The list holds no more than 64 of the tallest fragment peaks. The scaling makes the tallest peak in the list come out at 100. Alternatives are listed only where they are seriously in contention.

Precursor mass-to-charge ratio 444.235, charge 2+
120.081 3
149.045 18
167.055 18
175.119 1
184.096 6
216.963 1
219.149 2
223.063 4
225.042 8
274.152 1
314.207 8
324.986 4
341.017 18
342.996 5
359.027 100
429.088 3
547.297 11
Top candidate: no reliable match

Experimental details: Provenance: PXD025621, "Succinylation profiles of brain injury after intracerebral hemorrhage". Sample origin: Mus musculus. Recorded for this sample: strain: C57BL/6; material: brain tissue; treatment: sham (saline injection); time: 3 days after surgery; extract: succinyllysine-enriched peptides. The proteins were cleaved with trypsin. Spectra from Q Exactive HF, fragmentation method HCD.